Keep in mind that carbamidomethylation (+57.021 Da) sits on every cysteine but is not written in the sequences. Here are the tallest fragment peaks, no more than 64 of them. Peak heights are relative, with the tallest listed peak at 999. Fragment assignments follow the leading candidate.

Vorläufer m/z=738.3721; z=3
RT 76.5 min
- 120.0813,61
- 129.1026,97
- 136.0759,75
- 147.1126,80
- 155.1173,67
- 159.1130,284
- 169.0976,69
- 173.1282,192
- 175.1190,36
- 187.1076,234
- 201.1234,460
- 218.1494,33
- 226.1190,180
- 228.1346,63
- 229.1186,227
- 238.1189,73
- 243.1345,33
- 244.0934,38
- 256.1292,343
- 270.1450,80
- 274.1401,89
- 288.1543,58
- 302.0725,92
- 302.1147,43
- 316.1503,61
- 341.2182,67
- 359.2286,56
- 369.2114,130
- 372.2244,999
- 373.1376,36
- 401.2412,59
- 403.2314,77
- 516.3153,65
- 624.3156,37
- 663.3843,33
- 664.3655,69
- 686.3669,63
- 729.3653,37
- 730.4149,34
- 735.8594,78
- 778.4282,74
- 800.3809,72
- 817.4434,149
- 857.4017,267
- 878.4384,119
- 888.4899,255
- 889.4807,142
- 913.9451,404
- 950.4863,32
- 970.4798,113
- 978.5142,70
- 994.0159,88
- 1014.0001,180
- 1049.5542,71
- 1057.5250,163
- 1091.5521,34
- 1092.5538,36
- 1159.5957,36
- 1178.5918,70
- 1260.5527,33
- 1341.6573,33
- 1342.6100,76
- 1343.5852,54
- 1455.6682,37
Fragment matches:
- 147.11: y1 +K
- 372.22: y3 +PQ
- 978.51: y8
- 1049.55: y9 +A
- 1178.59: y10 +E
- 1341.66: y11 +Y
- 735.86: y12++ +E
- 800.38: y13++ +E
- 857.40: y14++ +N
- 913.95: y15++ +L
- 970.48: y16++ +I
- 1014.00: y17++ +S
- 1057.53: y18++ +S
- 187.11: b2 +VS
- 274.14: b3 +S
- 129.10: y1-H2O
- 169.10: b2-H2O
- 256.13: b3-H2O
- 369.21: b4-H2O
- 159.11: a2
- 173.13: int SI-CO
- 201.12: int SI
- 226.12: int PQ
- 228.13: int LN
- 244.09: int NE
- 270.15: int SSI-H2O
- 288.15: int SSI
- 341.22: int ILN
- 373.14: int NEE
- 401.24: int SSIL
- 136.08: Imm-Y
Putative IDs:
1. VSSILNEEYEASKDYIPQK (0.99)
Precursor mass error: +2.0 ppm
Intensity explained: 69%
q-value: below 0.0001
Measured neutral mass: 2212.094 Da
Order not shown by the fragments: S12-I16, P17-Q18

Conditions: The sample was obtained from Arabidopsis thaliana. Sample conditions: strain: Columbia-0; genotype: wild type. enzyme=trypsin. For these measurements the instrument was Q Exactive HF and fragmentation was done by HCD.